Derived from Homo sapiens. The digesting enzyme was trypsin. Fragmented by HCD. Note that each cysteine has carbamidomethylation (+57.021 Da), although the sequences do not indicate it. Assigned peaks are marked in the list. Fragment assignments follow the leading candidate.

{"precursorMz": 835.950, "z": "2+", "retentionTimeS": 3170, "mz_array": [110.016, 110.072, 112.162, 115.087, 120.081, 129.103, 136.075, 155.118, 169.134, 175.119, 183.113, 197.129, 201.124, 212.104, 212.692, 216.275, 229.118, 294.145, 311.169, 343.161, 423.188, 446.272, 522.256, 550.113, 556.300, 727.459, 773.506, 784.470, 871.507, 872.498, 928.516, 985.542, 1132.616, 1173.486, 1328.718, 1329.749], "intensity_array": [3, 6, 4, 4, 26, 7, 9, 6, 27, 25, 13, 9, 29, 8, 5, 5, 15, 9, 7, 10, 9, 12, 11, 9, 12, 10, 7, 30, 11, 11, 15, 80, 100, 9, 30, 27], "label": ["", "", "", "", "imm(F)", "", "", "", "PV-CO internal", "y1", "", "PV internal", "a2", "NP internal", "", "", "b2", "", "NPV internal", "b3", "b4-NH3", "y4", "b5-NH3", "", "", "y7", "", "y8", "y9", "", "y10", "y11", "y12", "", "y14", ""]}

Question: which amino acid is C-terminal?
Arginine, symbol R.

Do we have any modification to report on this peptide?
Modified: yes (deamidation on N1).

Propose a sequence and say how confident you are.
{"N(deam)LNPVFGGSGPALTGLR": "90%", "NLN(deam)PVFGGSGPALTGLR": "5%"}
These differ only in where the modification sits.

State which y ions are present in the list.
y1, y4, y7, y8, y9, y10, y11, y12 and y14.

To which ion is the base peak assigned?
At m/z 1132.616: y12, corresponding to the last 12 residues (FGGSGPALTGLR), charge 1+.

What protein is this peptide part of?
Ubiquitin carboxyl-terminal hydrolase 8 (USP8, P40818), residues 764 to 780.

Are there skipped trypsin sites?
No site was missed.